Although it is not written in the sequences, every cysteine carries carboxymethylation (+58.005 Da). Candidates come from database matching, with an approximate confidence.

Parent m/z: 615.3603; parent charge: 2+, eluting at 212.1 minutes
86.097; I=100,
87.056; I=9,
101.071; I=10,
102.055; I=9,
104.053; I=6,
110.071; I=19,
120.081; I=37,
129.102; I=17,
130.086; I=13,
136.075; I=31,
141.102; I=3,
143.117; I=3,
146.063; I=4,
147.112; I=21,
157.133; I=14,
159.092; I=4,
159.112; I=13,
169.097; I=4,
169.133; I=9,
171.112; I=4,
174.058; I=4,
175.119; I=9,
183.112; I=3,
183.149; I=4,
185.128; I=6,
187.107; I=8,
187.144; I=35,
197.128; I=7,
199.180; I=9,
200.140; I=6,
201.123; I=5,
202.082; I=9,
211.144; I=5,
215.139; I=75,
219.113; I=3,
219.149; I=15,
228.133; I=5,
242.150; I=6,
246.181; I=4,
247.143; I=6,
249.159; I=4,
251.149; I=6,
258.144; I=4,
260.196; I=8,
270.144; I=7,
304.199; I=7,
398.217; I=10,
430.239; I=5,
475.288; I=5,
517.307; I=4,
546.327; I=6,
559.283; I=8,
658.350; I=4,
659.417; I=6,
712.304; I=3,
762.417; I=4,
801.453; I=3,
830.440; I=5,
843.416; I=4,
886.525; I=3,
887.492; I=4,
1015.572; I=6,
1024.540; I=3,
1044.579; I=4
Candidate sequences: {"TLENLLASIQK": "confident"}
PTMs: none
Calculated mass: 1228.7027 Da
Precursor mass error: +2.7 ppm
Cleavages seen: 6 of 10
Source protein: Coiled-coil and C2 domain-containing protein 1A (CC2D1A, F7A869)
Position in protein: 166-176
Residues the ladder does not order: T1-L2, N4-L5, S8-Q10
Fragment assignments: y1 147.112, y4 475.288, y5 546.327, y6 659.417, y8 886.525, y9 1015.572, b2 215.139, y1-H2O 129.102, y1-NH3 130.086, y2-NH3 258.144, b2-H2O 197.128, a2 187.144, internal-LA-CO 157.133, internal-SI-H2O 183.112, internal-LA 185.128, internal-NL-CO 200.140, internal-SI 201.123, internal-NL 228.133, internal-IQ 242.150, Imm-L/I 86.097, Imm-N 87.056, Imm-Q 101.071, Imm-E 102.055

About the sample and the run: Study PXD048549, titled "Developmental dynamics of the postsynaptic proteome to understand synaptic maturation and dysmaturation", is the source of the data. The study's record names Callithrix jacchus and Mus musculus. Experimental condition: health: normal; time: adult; extract: postsynaptic density fraction. The protease used was trypsin. Instrument used: Q Exactive HF-X. Fragmentation used: HCD.